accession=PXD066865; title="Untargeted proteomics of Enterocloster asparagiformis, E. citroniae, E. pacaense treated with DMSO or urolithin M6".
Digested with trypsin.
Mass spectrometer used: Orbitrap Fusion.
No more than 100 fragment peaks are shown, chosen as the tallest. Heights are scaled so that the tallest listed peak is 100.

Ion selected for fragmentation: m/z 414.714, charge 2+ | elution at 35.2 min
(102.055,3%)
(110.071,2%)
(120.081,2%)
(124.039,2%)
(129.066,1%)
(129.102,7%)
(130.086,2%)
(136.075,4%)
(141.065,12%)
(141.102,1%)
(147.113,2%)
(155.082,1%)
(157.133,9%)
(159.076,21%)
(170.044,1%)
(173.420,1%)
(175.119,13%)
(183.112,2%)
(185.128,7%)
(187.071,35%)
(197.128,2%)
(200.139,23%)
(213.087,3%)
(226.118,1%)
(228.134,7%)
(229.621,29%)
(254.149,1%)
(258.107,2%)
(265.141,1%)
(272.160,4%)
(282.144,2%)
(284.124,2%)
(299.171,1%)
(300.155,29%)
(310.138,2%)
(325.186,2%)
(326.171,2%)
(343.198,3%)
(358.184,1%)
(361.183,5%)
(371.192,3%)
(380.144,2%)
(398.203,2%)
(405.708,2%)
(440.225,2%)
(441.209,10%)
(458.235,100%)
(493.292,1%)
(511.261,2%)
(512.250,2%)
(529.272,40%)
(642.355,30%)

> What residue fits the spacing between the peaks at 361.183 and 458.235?
The gap amounts to 97.052; the matching residue is proline (P) at residue mass 97.053.

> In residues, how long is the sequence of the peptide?
8 residues.

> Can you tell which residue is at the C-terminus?
The residue is arginine (R).

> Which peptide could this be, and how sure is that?
GELAPGER [almost certain, 99%]

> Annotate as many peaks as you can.
458.235 = y4; 529.272 = y5; 187.071 = b2; 642.355 = y6; 229.621 = y4(2+); 300.155 = b3; 159.076 = a2; 175.119 = y1; 441.209 = y4-17; 157.133 = int(LA-28); 185.128 = int(LA); 361.183 = y3; 272.160 = a3; 343.198 = a4; 102.055 = imm(E); 371.192 = b4; 282.144 = b3-18; 284.124 = int(PGE); 512.250 = y5-17; 440.225 = y4-18; 511.261 = y5-18; 405.708 = p-18(2+); 265.141 = y5(2+); 155.082 = int(PG); 226.118 = int(APG)

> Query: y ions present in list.
y1, y3, y4, y5 and y6.

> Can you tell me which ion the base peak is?
m/z 458.235, ion y4, the last 4 residues (PGER), charge 1+.

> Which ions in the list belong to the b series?
b2, b3 and b4.

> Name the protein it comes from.
DNA-binding GntR family transcriptional regulator (ABID13_002867, A0ABV2FZH7, Enterocloster citroniae), residues 30 to 37; the same sequence is also encoded elsewhere (other genes: 3).